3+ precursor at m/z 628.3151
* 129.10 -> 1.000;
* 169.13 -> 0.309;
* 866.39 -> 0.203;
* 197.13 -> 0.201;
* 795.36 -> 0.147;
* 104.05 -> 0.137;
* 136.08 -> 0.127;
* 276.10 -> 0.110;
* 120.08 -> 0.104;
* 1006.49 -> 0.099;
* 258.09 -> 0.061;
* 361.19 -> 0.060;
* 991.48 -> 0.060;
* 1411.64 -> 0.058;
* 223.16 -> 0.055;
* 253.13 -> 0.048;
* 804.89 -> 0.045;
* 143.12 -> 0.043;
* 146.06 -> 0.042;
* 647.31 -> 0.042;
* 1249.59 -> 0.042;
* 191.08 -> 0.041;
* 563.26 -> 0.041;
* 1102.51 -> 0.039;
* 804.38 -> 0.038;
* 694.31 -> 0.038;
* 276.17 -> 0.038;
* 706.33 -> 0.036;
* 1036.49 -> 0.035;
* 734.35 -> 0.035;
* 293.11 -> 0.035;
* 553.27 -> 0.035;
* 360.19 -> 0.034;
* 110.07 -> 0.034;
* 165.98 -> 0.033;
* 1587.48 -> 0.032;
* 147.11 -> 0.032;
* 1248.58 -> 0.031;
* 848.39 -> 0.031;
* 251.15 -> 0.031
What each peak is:
147.11  y(1) +K
647.31  y(5)
734.35  y(6) +S
991.48  y(9) +SGL
1248.58  y(11) +EQ
1411.64  y(12) +Y
706.33  y(12)(2+)
276.17  b(2) +FK
1036.49  b(9)
804.38  b(14)(2+)
129.10  y(1)-H2O
1102.51  y(10)-NH3
110.07  H immonium
120.08  F immonium
136.08  Y immonium
804.89  b(14)(2+) 13C
1249.59  y(11) 13C
Top hit: FKPVYEQSGLSHAYEK (0.99)
Modifications: none | Calculated monoisotopic mass: 1881.9261 Da | Error: -1.4 ppm | Matched intensity: 49% | Measured neutral mass: 1881.923 Da
Probable second peptide in the scan: MSGIATMTDEAK, charge 2, m/z 627.79; its peaks: b(3) 276.10, y(5) 563.26, y(6) 694.31, y(7) 795.36, y(8) 866.39

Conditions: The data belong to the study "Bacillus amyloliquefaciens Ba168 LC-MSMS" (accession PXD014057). The biological source of the sample is Bacillus amyloliquefaciens. The sample: strain: Ba168 (CGMCC 6462); material: culture supernatant proteins; medium: inorganic nitrogen medium (glucose, ammonium sulfate); time: 72 h; extract: ammonium sulfate precipitate, tryptic digest. Enzymatic digestion was performed using trypsin. The data come from Q Exactive.